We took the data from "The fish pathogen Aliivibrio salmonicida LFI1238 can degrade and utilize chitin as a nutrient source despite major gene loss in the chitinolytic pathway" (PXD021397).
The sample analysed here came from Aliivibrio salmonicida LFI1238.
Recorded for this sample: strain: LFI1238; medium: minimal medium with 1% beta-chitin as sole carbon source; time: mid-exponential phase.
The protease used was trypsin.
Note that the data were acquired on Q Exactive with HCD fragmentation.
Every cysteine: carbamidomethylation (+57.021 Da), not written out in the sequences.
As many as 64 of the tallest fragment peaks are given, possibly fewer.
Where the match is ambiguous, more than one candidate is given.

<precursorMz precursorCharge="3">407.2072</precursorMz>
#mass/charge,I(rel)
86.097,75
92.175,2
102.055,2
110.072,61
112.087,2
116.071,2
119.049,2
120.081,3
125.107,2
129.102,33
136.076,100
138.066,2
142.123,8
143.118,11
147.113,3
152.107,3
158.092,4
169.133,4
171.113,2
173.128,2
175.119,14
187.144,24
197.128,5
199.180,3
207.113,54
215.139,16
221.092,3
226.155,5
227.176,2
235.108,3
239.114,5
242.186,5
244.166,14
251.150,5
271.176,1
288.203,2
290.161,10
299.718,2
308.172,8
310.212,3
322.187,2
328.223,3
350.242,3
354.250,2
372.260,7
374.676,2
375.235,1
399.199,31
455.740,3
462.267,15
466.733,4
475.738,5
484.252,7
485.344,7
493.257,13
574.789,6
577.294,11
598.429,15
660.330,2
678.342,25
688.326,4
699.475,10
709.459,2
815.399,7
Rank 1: AYGLHTDSSLR (high)
Mods: none
Chemical formula: C52H82N16O18
Share of listed intensity explained: 68%
Backbone bonds with an ion: 9 of 10
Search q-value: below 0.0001
Source protein: Phenylalanine--tRNA ligase beta subunit (pheT, B6EN07)
Protein positions: 349-359
Organism: Aliivibrio salmonicida
Neutral mass: 1218.600 Da
Annotated peaks:
m/z 86.097: imm(L/I)
m/z 110.072: imm(H)
m/z 112.087: imm(R-NH3)
m/z 136.076: imm(Y)
m/z 143.118: int. GL-CO
m/z 158.092: y1-NH3+
m/z 171.113: int. GL
m/z 175.119: y1+
m/z 207.113: a2+
m/z 221.092: int. YG
m/z 235.108: b2+
m/z 239.114: int. HT
m/z 251.150: int. LH
m/z 271.176: y2-NH3+
m/z 288.203: y2+
m/z 308.172: int. GLH
m/z 375.235: y3+
m/z 399.199: y7-H2O++
m/z 455.740: y8-H2O++
m/z 462.267: y4+
m/z 484.252: y9-H2O++
m/z 493.257: y9++
m/z 574.789: y10++
m/z 577.294: y5+
m/z 660.330: y6-H2O+
m/z 678.342: y6+
m/z 815.399: y7+
Looks chimeric with: LTLIKPK [z=2] - y1+ 147.113, b2+ 215.139, y2+ 244.166, b3+ 328.223, y3+ 372.260, y4+ 485.344, y5+ 598.429, y6+ 699.475